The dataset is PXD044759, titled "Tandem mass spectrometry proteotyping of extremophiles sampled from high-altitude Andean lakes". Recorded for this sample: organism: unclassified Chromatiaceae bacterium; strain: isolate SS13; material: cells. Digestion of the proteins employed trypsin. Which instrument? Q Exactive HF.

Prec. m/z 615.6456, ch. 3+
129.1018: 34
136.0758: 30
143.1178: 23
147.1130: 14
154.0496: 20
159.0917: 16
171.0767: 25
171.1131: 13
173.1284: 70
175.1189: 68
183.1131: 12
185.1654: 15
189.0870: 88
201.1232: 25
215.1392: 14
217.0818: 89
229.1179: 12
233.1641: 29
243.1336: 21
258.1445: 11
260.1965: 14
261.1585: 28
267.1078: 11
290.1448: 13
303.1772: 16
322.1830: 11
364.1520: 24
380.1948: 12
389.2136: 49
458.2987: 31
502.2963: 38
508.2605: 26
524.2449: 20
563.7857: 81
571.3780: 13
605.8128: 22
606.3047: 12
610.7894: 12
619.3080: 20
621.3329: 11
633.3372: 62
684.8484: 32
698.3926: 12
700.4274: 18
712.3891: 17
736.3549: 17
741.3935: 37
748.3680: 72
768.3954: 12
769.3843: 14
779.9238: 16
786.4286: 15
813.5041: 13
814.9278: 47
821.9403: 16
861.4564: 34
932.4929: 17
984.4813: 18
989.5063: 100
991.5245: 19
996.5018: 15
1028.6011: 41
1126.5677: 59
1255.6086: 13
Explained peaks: y1 +R (175.1189), y2 +D (290.1448), y3 +V (389.2136), y4 +I (502.2963), y5 +M (633.3372), y6 +D (748.3680), y7 +I (861.4564), y8 +A (932.4929), y9 +G (989.5063), y10 +H (1126.5677), y10(2+) (563.7857), y11 +E (1255.6086), y12(2+) +L (684.8484), y13(2+) +L (741.3935), y14(2+) +F (814.9278), b2 +SE (217.0818), b3 +F (364.1520), b9 (984.4813), y11-H2O(2+) (619.3080), b14-H2O(2+) (769.3843), a2 (189.0870), internal ID-CO (201.1232), internal LE-CO (215.1392), internal ID (229.1179), internal FL-CO (233.1641), internal LE (243.1336), internal FL (261.1585), internal EH (267.1078), internal LEH (380.1948)
Peptide call: SEFLLEHGAIDMIVDR
Estimated confidence: confident, 98%
Monoisotopic mass: 1843.9138 Da; Precursor error: +0.6 ppm; Share of listed intensity explained: 62%; Bonds covered: 14 of 15; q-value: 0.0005; Residues whose order the peaks leave open: S1-E2